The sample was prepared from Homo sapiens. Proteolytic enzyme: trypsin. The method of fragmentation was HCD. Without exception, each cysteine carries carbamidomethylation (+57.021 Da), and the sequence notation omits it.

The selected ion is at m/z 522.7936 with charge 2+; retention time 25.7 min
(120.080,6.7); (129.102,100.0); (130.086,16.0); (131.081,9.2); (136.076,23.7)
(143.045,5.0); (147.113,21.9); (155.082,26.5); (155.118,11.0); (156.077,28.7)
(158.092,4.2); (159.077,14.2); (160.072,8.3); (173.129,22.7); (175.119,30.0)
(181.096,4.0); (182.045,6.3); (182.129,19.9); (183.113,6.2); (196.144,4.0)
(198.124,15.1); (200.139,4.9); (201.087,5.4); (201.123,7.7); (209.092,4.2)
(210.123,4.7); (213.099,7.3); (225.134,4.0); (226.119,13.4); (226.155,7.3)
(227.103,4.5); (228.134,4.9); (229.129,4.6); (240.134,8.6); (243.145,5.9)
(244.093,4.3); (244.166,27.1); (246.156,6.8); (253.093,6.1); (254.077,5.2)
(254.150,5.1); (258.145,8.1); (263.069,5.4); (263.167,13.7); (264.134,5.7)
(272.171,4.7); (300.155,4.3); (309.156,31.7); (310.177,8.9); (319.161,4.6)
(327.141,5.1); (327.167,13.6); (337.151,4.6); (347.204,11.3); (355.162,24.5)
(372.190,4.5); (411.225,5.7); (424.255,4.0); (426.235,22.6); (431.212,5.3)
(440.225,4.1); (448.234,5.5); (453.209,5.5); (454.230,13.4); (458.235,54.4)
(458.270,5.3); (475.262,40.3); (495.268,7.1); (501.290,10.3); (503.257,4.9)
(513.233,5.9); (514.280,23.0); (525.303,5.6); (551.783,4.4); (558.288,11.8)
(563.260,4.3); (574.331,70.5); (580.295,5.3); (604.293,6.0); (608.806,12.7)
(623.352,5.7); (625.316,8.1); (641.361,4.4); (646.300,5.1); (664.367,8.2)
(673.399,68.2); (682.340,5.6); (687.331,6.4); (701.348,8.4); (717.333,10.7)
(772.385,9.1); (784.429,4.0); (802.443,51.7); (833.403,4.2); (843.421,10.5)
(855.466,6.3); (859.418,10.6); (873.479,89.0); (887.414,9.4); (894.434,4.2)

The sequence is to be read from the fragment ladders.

With a charge of 2+, the precursor at m/z 522.7936 amounts to 1043.573 Da as a neutral molecule.

y series, read from the C-terminus, beginning at water plus a proton (19.018):
y1 175.119: +156.101 = R
y2 246.156: +71.037 = A
y3 347.204: +101.048 = T
y4 475.262: +128.058 = Q
y5 574.331: +99.069 = V
y6 673.399: +99.068 = V
y7 802.443: +129.044 = E
y8 873.479: +71.036 = A
From the final y ion to the full peptide (MH+): 171.10 = K with the terminal +43.01

Series: b; read from: N-terminus; start: a proton (1.007):
b2 243.145: +242.138 = possibly E + L/I, or K + N
b3 372.190: +129.045 = E

Peptide: [Carbamyl]-KAEVVQTAR | calculated mass: 1043.572 Da.

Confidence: very strong
Ions assigned:
- y_1+, 175.119
- y_2+, 246.156
- y_3+, 347.204
- y_4+, 475.262
- y_5+, 574.331
- y_6+, 673.399
- y_7+, 802.443
- y_8+, 873.479
- b_2+, 243.145
- b_3+, 372.190
- y_1-NH3+, 158.092
- y_2-NH3+, 229.129
- y_4-NH3+, 458.235
- y_7-H2O+, 784.429
- y_8-H2O+, 855.466
- b_2-H2O+, 225.134
- b_2-NH3+, 226.119
- b_3-NH3+, 355.162
- b_4-NH3+, 454.230
- p-NH3++, 514.280
- int AEV, 300.155